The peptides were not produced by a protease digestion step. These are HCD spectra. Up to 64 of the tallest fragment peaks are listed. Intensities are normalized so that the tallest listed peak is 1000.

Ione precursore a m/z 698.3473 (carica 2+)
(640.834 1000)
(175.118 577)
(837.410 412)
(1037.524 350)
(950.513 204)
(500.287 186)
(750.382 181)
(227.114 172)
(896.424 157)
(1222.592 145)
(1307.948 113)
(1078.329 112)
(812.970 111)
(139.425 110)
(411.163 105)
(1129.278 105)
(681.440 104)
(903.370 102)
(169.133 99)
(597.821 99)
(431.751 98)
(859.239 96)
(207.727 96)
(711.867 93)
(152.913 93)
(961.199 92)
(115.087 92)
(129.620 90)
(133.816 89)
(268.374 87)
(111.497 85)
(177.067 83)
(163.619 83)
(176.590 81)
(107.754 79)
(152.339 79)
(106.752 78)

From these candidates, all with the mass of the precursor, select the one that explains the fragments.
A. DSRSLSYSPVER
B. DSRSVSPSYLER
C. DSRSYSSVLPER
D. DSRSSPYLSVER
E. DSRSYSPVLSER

A

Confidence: firm, 99%
Peak identities: y1 175.118; y4 500.287; y11²⁺ 640.834; y6 750.382; y7 837.410; b8 896.424; y8 950.513; y9 1037.524